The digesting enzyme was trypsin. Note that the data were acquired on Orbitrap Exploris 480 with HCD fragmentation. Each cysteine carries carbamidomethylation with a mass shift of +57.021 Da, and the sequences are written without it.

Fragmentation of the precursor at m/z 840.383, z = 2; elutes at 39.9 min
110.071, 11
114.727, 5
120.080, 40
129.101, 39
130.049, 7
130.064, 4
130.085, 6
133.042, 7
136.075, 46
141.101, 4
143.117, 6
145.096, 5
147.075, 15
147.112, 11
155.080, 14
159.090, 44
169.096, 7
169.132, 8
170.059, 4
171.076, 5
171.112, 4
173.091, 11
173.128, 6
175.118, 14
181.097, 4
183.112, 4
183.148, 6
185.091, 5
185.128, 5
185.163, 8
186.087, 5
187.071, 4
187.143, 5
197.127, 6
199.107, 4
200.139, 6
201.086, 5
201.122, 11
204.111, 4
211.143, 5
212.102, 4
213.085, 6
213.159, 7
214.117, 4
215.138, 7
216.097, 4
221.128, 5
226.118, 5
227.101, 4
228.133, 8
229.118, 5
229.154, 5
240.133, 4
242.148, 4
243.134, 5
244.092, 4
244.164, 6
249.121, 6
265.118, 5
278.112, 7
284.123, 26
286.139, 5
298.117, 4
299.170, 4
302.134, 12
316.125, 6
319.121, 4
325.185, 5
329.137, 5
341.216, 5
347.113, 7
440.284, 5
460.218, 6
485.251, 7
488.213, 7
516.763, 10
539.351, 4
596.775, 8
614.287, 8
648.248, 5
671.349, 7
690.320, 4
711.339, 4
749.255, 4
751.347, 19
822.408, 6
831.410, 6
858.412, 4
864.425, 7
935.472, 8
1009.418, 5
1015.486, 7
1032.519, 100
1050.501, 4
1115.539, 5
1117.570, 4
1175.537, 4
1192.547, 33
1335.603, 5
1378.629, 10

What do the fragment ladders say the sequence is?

The 2+ precursor at m/z 840.383 corresponds to a neutral mass of 1678.751 Da.

We read the y series from the C-terminus, starting from water plus a proton (19.018):
y1 175.118: +156.100 = R
y3 485.251: +310.133 = possibly F + Y (order not shown)
y4 614.287: +129.036 = E
y5 751.347: +137.060 = H
y6 864.425: +113.078 = L/I
y7 935.472: +71.047 = A
y8 1032.519: +97.047 = P
y9 1192.547: +160.028 = C(+57.02)
y10 1378.629: +186.082 = W
End of the y ladder to MH+: 301.13 = a stretch that the mass alone does not identify

b fragments, read from the N-terminus, starting with one proton (1.007):
b2 173.091: +172.084 = possibly A + T (order not shown)
b3 302.134: +129.043 = E
b4 488.213: +186.079 = W
b5 648.248: +160.035 = C(+57.02)

These steps get as far as <172.084>EWCPALHE<310.133>R, leaving the gaps open. Read L as L or I.

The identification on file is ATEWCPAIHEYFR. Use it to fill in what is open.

172.084: AT, 172.085 by calculation
310.133: YF, 310.132 by calculation
Calculated mass 1678.756 Da; observed 1678.751 Da.

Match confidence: firm, 99%
Assignments: 175.118 y1+; 485.251 y3+; 614.287 y4+; 751.347 y5+; 864.425 y6+; 935.472 y7+; 1032.519 y8+; 516.763 y8++; 1192.547 y9+; 596.775 y9++; 1378.629 y10+; 173.091 b2+; 302.134 b3+; 488.213 b4+; 648.248 b5+; 1015.486 y8-NH3+; 1175.537 y9-NH3+; 155.080 b2-H2O+; 284.123 b3-H2O+; 145.096 a2+; 460.218 a4+; 141.101 internal PA-CO; 169.096 internal PA; 185.128 internal AI; 319.121 internal WC-CO; 347.113 internal WC; 711.339 internal PAIHEY; 110.071 imm H; 120.080 imm F; 133.042 imm C(cam); 136.075 imm Y; 159.090 imm W